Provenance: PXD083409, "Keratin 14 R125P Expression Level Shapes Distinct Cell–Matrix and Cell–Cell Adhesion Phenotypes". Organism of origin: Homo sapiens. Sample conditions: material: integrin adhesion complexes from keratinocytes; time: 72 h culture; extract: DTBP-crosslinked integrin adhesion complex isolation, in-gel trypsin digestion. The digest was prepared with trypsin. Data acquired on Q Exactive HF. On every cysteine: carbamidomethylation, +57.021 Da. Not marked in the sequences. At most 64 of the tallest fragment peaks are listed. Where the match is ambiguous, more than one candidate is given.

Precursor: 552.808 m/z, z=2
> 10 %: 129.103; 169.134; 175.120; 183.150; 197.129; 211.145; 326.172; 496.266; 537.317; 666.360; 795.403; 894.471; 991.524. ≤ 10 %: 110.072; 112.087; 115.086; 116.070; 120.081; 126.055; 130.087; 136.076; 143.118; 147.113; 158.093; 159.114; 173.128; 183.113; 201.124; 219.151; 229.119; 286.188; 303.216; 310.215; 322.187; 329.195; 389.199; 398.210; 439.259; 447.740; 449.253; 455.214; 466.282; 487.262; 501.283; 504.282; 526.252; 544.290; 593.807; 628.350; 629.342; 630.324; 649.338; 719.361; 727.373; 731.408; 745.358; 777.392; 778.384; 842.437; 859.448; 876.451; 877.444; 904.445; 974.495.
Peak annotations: 175.120 [y1], 303.216 [y2], 466.282 [y3], 537.317 [y4], 666.360 [y5], 795.403 [y6], 398.210 [y6 2+], 894.471 [y7], 447.740 [y7 2+], 991.524 [y8], 496.266 [y8 2+], 211.145 [b2], 310.215 [b3], 439.259 [b4], 158.093 [y1-NH3], 286.188 [y2-NH3], 449.253 [y3-NH3], 649.338 [y5-NH3], 777.392 [y6-H2O], 778.384 [y6-NH3], 389.199 [y6-H2O 2+], 877.444 [y7-NH3], 974.495 [y8-NH3], 487.262 [y8-H2O 2+], 183.150 [a2], 544.290 [precursor-NH3 2+], 169.134 [internal PV-CO], 197.129 [internal PV], 201.124 [internal VE-CO], 229.119 [internal VE], 326.172 [internal PVE], 455.214 [internal PVEE], 526.252 [internal PVEEA], 112.087 [immonium R-NH3], 136.076 [immonium Y]
Plausible peptides:
* LPVEEAYKR, secure, 99%
PTMs: none; Molecular formula: C50H81N13O15; Calculated monoisotopic mass: 1103.5975 Da; Matched intensity: 85%; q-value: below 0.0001; Measured neutral mass: 1103.601 Da